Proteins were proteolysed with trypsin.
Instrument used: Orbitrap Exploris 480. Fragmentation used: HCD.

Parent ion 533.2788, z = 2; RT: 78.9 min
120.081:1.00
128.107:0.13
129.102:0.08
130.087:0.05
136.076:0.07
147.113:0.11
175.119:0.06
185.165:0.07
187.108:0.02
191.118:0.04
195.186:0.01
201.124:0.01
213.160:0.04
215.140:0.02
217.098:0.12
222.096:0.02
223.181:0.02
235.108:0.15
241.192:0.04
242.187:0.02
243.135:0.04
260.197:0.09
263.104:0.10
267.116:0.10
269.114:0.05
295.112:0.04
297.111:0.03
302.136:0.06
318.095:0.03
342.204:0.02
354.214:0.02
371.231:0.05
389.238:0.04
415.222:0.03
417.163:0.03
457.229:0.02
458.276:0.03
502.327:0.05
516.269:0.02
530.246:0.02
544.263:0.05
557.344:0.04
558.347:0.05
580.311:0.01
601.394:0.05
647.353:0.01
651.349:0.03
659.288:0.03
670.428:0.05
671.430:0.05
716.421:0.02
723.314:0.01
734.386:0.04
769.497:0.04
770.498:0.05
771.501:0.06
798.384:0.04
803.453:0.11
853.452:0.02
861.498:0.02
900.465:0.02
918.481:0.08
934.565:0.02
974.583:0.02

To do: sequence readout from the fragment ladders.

The neutral mass calculated from the precursor m/z 533.2788 and charge 2+ is 1064.543 Da.

y series (read from the C-terminus; start 19.018, water plus a proton):
y1 147.113: +128.095 = K
y2 260.197: +113.084 = L/I
y3 389.238: +129.041 = E
y4 502.327: +113.089 = L/I
y5 601.394: +99.067 = V
y6 716.421: +115.027 = D
y7 803.453: +87.032 = S
y8 918.481: +115.028 = D
From the final y ion to the whole peptide (MH+): 147.07 = F

matched_peptide = FDSDVLEIK; calculated_mass = 1064.539 Da. The steps do not tell L from I, so the letters chosen there are not shown by the ladders.

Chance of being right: 99%
Labelled peaks: Imm-F (120.081) | y1-H2O (129.102) | y1-NH3 (130.087) | y1 (147.113) | int(VL-CO) (185.165) | int(VL) (213.160) | int(LE-CO) (215.140) | a2 (235.108) | y2-H2O (242.187) | int(LE) (243.135) | y2 (260.197) | b2 (263.104) | int(SDV) (302.136) | int(DSD) (318.095) | int(VLE) (342.204) | y3-H2O (371.231) | y3 (389.238) | int(SDVL) (415.222) | int(DSDV) (417.163) | int(DVLE) (457.229) | y4 (502.327) | y5 (601.394) | y6 (716.421) | y7 (803.453) | y8-H2O (900.465) | y8 (918.481)